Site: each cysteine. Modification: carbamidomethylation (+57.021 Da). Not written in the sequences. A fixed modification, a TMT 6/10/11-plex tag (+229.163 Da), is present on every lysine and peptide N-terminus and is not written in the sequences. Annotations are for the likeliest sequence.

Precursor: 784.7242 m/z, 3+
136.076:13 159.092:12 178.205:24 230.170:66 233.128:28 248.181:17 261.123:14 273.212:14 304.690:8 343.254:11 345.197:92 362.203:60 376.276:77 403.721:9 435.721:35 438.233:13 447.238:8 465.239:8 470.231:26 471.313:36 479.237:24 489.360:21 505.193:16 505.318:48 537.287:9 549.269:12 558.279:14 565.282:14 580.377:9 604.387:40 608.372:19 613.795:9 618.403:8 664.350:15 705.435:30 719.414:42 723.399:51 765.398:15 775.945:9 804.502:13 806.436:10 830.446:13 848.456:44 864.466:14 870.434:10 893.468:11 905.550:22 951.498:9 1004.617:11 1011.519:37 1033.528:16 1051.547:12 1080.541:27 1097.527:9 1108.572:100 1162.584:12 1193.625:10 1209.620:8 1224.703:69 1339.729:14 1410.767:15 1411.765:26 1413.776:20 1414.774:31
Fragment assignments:
376.276 → y1 +K
505.318 → y2 +E
604.387 → y3 +V
719.414 → y4 +D
848.456 → y5 +E
1011.519 → y6 +Y
1108.572 → y7 +P
1209.620 → y8 +T
343.254 → b1 +L
471.313 → b2 +Q
608.372 → b3 +H
304.690 → b3(2+)
723.399 → b4 +D
362.203 → b4(2+)
870.434 → b5 +M(+15.99)
435.721 → b5(2+)
479.237 → b6(2+) +S
830.446 → y5-H2O
806.436 → b5-CH4SO
893.468 → b6-CH4SO
470.231 → b6-H2O(2+)
613.795 → b8-H2O(2+)
580.377 → a3
233.128 → internal-PY-CO
261.123 → internal-PY
505.193 → internal-PYED
136.076 → immonium Y
159.092 → immonium W
230.170 → tag ion
Best candidate: LQHDM(+15.99)SWTPYEDVEK
Conf.: very strong
Other contenders: none found
Modifications: oxidation on M5 | Molecular formula: C99[13C]8H160N22[15N]2O33S | Theoretical neutral mass: 2351.1509 Da | Precursor error: -0.1 ppm | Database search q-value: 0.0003 | Source protein: Uncharacterized protein C1orf50 homolog (Q5EBG8) | Position in protein: 154-168 | Species: Mus musculus

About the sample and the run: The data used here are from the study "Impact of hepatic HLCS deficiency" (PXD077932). Sample source (organism): Mus musculus. Study of how liver-specific loss of the biotin ligase Hlcs, which removes all biotin-dependent carboxylation, changes the liver proteome. Livers of 24 h fasted Hlcs floxed mice injected with eGFP (control) or iCre virus were pooled in one TMT 10-plex set and fractionated into 24 fractions. Sample conditions: run type: fraction series; material: liver; genotype: Hlcs floxed; time: 24 h fasted; tmt mix: eGFP-injected control and iCre-injected Hlcs liver knockout; fraction: 14. Protease for the digest: trypsin. The instrument in this experiment was Orbitrap Fusion Lumos; ions were fragmented by HCD.